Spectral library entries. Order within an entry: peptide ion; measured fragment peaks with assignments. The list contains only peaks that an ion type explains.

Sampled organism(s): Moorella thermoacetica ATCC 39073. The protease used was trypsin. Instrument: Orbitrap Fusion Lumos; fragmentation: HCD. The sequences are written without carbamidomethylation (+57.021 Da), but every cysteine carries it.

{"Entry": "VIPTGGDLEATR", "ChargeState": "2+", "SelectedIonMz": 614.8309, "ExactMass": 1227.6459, "peaks": [[158.093, 7, "y1-NH3"], [175.119, 52, "y1"], [185.165, 43, "a2"], [213.160, 13, "b2"], [347.206, 9, "y3"], [428.179, 13, "internal-PTGGD"], [476.251, 7, "y4"], [499.751, 5, "y10-H2O 2+"], [508.754, 79, "y10 2+"], [589.330, 24, "y5"], [704.361, 7, "y6"], [761.377, 12, "y7"], [818.401, 100, "y8"], [901.436, 4, "y9-H2O"], [919.449, 86, "y9"], [998.500, 4, "y10-H2O"], [1016.502, 84, "y10"]]}
Conf.: 99%

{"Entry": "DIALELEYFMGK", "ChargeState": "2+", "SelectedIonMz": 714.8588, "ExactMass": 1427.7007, "peaks": [[120.081, 13, "imm(F)"], [129.103, 5, "y1-H2O"], [130.087, 8, "y1-NH3"], [136.076, 8, "imm(Y)"], [147.113, 5, "y1"], [201.124, 100, "a2"], [204.134, 15, "y2"], [229.119, 52, "b2"], [300.156, 48, "b3"], [314.172, 8, "internal-ALE"], [335.175, 21, "y3"], [372.177, 5, "internal-ELE"], [406.197, 6, "internal-LEY"], [413.238, 6, "b4"], [427.257, 5, "internal-IALE"], [440.178, 5, "internal-EYF"], [482.245, 22, "y4"], [535.241, 4, "internal-ELEY"], [542.281, 6, "b5"], [645.304, 22, "y5"], [774.349, 19, "y6"], [887.434, 30, "y7"], [998.469, 10, "y8-H2O"], [1016.477, 37, "y8"], [1129.563, 20, "y9"], [1200.596, 26, "y10"]]}
Conf.: 99%

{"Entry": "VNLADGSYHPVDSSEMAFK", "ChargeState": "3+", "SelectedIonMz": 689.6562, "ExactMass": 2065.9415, "peaks": [[110.072, 15, "imm(H)"], [120.081, 11, "imm(F)"], [129.103, 16, "y1-H2O"], [130.087, 12, "y1-NH3"], [136.076, 14, "imm(Y)"], [147.113, 20, "y1"], [186.124, 12, "a2"], [197.092, 26, "b2-NH3"], [214.119, 100, "b2"], [294.181, 26, "y2"], [327.205, 22, "b3"], [365.220, 12, "y3"], [496.259, 11, "y4"], [624.292, 10, "y11 2+"], [777.851, 19, "y14 2+"], [778.352, 25, "y14 2+ isotope"], [799.365, 17, "y7"], [835.365, 35, "y15 2+"], [835.864, 53, "y15 2+ isotope"], [870.882, 37, "y16 2+"], [871.382, 64, "y16 2+ isotope"], [914.396, 12, "y8"], [927.429, 19, "y17 2+"], [927.927, 28, "y17 2+ isotope"], [1013.455, 8, "y9"], [1110.515, 92, "y10"], [1247.577, 9, "y11"]]}
Conf.: 99%

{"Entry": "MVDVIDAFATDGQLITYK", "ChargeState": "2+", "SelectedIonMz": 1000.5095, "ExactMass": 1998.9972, "peaks": [[120.081, 21, "imm(F)"], [129.103, 27, "y1-H2O"], [130.087, 16, "y1-NH3"], [136.076, 37, "imm(Y)"], [147.113, 24, "y1"], [203.122, 30, "a2"], [231.116, 20, "b2"], [299.172, 11, "internal-GQL"], [300.158, 12, "internal-IDA"], [310.178, 12, "y2"], [314.172, 13, "internal-VDV"], [328.188, 16, "internal-DVI"], [346.144, 100, "b3"], [411.223, 37, "y3"], [445.214, 28, "b4"], [524.308, 27, "y4"], [637.394, 21, "y5"], [822.466, 22, "y7"], [1038.551, 16, "y9"], [1109.588, 25, "y10"], [1256.651, 17, "y11"], [1327.684, 12, "y12"], [1442.698, 29, "y13"]]}
Conf.: 99%

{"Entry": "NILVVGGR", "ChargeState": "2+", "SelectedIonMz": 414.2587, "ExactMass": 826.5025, "peaks": [[158.093, 4, "y1-NH3"], [175.119, 45, "y1"], [200.140, 100, "a2"], [211.108, 5, "b2-NH3"], [228.135, 8, "b2"], [272.136, 1, "y3-NH3"], [388.230, 3, "y4"], [487.299, 4, "y5"], [600.381, 11, "y6"]]}
Conf.: 95%